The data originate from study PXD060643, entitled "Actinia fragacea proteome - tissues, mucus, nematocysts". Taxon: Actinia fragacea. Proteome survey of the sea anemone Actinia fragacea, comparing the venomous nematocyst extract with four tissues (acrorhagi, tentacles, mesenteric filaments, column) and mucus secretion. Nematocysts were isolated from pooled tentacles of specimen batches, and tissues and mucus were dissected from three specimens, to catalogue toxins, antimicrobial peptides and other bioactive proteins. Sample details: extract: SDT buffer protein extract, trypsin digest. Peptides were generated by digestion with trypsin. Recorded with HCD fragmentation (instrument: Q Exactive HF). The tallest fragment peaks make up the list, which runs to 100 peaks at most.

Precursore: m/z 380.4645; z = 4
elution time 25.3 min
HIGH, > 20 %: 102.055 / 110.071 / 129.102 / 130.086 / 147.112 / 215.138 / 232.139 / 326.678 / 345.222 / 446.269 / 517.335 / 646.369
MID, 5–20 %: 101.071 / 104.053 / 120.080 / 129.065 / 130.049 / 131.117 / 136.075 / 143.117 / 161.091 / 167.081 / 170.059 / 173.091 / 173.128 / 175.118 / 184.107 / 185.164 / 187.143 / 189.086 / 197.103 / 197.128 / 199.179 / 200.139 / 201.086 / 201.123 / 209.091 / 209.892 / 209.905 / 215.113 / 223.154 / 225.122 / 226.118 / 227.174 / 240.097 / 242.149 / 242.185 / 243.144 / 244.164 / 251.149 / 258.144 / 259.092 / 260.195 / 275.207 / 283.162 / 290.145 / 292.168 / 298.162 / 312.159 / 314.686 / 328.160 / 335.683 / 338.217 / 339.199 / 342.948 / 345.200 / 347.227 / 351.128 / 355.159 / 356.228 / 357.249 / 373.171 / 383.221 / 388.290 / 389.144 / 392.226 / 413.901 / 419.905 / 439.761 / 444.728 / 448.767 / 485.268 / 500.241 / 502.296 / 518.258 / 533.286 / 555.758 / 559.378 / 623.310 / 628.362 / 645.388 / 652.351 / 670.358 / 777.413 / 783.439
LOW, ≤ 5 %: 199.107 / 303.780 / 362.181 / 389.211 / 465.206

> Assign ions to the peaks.
102.055: Imm-E
110.071: Imm-H
175.118: y1
215.113: y2-NH3
226.118: b2-H2O
232.139: y2
283.162: y5-H2O 2+
292.168: y5 2+
312.159: b5 2+
326.678: y6-H2O 2+
335.683: y6 2+
345.200: y9 3+
345.222: y3
355.159: b3-H2O
373.171: b3
383.221: y7-H2O 2+
392.226: y7 2+
439.761: y8-H2O 2+
446.269: y4
448.767: y8 2+
623.310: b5
652.351: y6-H2O
670.358: y6
783.439: y7

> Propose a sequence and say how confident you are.
DKEIHLLSHTIGR
Certainty: 99%
Likely interfering peptide: KNLEQQMEELKK, 4+, precursor 380.20. Ions: y1 147.112, b2 243.144, y2 275.207, b3 356.228, y3 388.290, b4 485.268, y4 517.335, y5 646.369, y6 777.413